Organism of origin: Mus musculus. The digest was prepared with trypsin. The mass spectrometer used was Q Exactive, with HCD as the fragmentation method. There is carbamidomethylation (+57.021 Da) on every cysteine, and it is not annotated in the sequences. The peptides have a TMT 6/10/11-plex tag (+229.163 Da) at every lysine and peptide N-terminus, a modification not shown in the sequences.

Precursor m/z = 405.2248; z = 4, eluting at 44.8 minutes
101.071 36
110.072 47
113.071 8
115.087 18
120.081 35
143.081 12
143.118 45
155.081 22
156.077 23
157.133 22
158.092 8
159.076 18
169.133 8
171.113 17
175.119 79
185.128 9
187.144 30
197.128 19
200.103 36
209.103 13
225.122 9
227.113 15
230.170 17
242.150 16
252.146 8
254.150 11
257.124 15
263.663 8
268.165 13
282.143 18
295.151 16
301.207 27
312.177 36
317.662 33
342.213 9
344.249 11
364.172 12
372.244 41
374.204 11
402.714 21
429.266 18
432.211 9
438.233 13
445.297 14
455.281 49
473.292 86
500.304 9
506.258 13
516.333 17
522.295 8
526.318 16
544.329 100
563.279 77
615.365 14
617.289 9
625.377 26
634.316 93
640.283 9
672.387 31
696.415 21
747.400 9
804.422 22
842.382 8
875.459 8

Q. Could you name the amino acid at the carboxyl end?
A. Arginine [R].

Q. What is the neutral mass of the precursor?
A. First m/z − 1.00728, then × 4: 1616.870 Da.

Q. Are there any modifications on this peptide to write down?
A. No, none to report.

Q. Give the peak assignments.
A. 544.33 is b4, 634.32 is y6, 473.29 is b3, 175.12 is y1, 563.28 is y5, 455.28 is b3-H2O, 110.07 is H immonium, 143.12 is internal GL-CO, 372.24 is b2, 200.10 is internal AAG, 312.18 is y2, 317.66 is y6²⁺, 672.39 is b6, 301.21 is b1, 157.13 is internal LA-CO, 804.42 is y8, 402.71 is y8²⁺, 282.14 is y5²⁺, 115.09 is internal AA-CO, 230.17 is intact tag, 171.11 is internal GL, 516.33 is a4, 295.15 is y2-NH3, 526.32 is b4-H2O, 242.15 is internal AGL, 257.12 is internal GAAG, 615.37 is b5, 445.30 is a3, 438.23 is y9²⁺, 506.26 is y4, 143.08 is internal AA, 344.25 is a2, 374.20 is y7²⁺, 225.12 is y3²⁺, 432.21 is y3-NH3, 185.13 is internal LA, 747.40 is y7, 617.29 is y6-NH3, 158.09 is y1-NH3, 875.46 is y9

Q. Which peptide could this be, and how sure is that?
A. AATAAGAAGLAGGHHR
Est. probability: 0.99

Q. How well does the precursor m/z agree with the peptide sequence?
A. Compared with the calculated m/z (405.2247), the error amounts to +0.2 ppm.

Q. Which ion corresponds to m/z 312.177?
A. m/z 312.177 is assigned as y2, that is, the last 2 residues (HR), charge 1+.

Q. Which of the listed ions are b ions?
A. b1, b2, b3, b4, b5 and b6.